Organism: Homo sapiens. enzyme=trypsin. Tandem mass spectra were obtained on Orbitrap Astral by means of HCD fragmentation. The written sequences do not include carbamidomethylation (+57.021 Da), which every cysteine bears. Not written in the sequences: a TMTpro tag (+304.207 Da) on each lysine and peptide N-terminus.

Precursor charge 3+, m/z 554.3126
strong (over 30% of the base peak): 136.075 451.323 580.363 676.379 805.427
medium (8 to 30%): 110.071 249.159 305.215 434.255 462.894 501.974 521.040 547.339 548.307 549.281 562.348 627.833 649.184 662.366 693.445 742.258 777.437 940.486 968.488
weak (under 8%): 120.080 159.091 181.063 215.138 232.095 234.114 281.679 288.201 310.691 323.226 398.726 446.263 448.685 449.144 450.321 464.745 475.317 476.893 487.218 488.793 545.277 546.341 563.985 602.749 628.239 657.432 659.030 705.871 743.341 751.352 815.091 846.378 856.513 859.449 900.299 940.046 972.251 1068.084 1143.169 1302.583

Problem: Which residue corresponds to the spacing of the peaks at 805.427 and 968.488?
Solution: The difference is 163.061, which corresponds to tyrosine (Y), residue mass 163.063.

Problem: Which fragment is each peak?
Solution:
- y1 +K, 451.32
- y2 +E, 580.36
- y3 +L, 693.45
- y4 +Y, 856.51
- b1 +E, 434.26
- b2 +L, 547.34
- b3 +E, 676.38
- b4 +E, 805.43
- b5 +Y, 968.49
- y2-H2O, 562.35
- y2-H2O++, 281.68
- y6-NH3++, 549.28
- precursor-H2O+++, 548.31
- imm Y, 136.08
- tag ion, 305.22

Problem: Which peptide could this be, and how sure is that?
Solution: ELEEYLEK - confident, 99%

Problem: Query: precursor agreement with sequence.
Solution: m/z calculated: 554.3145. Resulting error: -3.4 ppm.

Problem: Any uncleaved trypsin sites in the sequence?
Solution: Zero.